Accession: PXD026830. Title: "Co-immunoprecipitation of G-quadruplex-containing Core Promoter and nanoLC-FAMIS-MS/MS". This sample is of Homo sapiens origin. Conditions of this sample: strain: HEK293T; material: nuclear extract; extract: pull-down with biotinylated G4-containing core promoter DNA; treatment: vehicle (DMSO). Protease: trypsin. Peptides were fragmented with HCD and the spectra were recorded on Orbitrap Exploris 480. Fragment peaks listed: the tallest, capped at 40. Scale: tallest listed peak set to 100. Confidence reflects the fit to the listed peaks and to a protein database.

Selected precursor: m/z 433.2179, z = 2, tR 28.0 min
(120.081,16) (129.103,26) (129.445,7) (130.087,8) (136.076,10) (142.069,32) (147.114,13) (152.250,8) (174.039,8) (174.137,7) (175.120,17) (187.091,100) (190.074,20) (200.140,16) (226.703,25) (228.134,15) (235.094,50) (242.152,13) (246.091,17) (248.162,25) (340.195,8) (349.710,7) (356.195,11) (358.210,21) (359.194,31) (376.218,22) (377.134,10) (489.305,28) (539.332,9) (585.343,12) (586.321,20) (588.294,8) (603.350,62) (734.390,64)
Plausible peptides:
- MMNLQTK - 99%
PTMs: none; Mass error: +1.7 ppm; Explained intensity: 62%; Bond coverage: 6 of 6; Species: Homo sapiens; Order taken from the database: none
Marked peaks: 129.103 y1-H2O | 130.087 y1-NH3 | 147.114 y1 | 200.140 internal NL-CO | 228.134 internal NL | 235.094 a2 | 242.152 internal LQ | 246.091 internal MN | 248.162 y2 | 356.195 internal NLQ | 358.210 y3-H2O | 359.194 y3-NH3 | 376.218 y3 | 377.134 b3 | 489.305 y4 | 585.343 y5-H2O | 586.321 y5-NH3 | 603.350 y5 | 734.390 y6